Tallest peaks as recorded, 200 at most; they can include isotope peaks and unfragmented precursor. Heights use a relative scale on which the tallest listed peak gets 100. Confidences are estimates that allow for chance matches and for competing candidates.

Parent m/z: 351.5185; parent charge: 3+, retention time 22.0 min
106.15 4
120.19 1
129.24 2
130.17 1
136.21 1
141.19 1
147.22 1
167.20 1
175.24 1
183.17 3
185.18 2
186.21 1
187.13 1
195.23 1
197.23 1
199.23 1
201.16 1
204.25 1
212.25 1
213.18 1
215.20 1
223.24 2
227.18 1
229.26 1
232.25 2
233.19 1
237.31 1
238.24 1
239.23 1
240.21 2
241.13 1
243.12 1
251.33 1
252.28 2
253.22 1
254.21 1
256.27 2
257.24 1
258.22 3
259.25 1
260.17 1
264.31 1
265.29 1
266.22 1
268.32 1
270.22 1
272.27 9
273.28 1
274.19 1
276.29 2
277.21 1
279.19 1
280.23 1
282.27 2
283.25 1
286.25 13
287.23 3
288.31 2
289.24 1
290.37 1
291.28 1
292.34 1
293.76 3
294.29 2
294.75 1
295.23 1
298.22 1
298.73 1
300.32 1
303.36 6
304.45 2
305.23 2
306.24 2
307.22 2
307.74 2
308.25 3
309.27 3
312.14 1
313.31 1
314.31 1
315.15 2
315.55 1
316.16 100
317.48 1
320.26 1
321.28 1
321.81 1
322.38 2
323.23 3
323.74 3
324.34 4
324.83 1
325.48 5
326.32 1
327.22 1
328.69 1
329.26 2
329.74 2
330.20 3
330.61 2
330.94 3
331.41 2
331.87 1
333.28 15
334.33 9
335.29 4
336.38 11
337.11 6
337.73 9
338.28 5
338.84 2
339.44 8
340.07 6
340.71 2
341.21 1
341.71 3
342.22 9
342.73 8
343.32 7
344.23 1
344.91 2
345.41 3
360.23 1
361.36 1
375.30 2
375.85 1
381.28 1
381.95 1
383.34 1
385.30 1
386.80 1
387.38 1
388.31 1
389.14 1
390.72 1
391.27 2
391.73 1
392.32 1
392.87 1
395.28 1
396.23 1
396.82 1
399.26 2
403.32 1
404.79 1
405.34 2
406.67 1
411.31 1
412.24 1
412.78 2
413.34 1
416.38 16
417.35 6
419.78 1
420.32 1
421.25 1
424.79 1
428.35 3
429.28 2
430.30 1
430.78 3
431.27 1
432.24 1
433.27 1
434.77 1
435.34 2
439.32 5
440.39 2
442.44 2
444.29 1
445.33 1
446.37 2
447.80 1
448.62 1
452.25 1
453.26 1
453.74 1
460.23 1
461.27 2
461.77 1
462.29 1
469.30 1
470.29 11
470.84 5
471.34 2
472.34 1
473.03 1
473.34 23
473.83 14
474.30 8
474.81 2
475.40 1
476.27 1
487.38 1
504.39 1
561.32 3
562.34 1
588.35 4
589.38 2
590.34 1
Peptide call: VATPFGGFEK
Confidence: weak, 50%
Other candidates: anything else, weak, 50%
Peak assignments: 276.29 y2 | 272.27 b3 | 316.16 b7++

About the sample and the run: The sample comes from Homo sapiens. Conditions of this sample: strain: primary aortic vascular smooth muscle cells; material: decellularized extracellular matrix; genotype: Sox9 overexpression; treatment: EGFP-CMV-Sox9 adenovirus; cell state: young (early passage). Proteolysis: trypsin. Tandem mass spectra were obtained on Orbitrap Fusion Lumos. Low-resolution MS/MS; allow 0.5 m/z on fragment masses.